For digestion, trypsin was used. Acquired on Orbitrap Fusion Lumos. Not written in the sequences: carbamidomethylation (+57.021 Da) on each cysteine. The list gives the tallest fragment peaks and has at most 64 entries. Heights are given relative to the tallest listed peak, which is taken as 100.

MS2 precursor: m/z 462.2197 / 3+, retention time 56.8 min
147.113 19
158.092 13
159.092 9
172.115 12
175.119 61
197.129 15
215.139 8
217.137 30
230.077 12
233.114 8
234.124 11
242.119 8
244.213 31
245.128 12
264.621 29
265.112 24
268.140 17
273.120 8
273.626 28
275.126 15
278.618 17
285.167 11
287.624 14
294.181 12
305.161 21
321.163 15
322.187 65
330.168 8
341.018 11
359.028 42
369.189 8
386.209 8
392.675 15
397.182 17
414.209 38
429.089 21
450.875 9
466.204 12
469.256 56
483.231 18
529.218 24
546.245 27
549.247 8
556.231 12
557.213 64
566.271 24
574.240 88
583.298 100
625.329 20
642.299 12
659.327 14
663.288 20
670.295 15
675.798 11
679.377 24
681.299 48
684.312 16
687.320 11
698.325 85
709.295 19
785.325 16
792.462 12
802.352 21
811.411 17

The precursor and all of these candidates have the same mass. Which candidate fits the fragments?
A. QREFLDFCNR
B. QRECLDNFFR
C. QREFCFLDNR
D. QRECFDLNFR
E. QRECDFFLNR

B

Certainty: 99%
What each peak is:
| m/z | ion |
|---|---|
| 158.092 | y1-NH3 |
| 175.119 | y1 |
| 230.077 | DN internal |
| 268.140 | b2-NH3 |
| 278.618 | b4-H2O^2 |
| 285.167 | b2 |
| 287.624 | b4^2 |
| 305.161 | y2-NH3 |
| 322.187 | y2 |
| 392.675 | b6-H2O^2 |
| 397.182 | b3-NH3 |
| 414.209 | b3 |
| 469.256 | y3 |
| 546.245 | a4 |
| 556.231 | b4-H2O |
| 557.213 | b4-NH3 |
| 566.271 | y4-NH3 |
| 574.240 | b4 |
| 583.298 | y4 |
| 659.327 | a5 |
| 670.295 | b5-NH3 |
| 681.299 | y5-NH3 |
| 687.320 | b5 |
| 698.325 | y5 |
| 785.325 | b6-NH3 |
| 802.352 | b6 |
| 811.411 | y6 |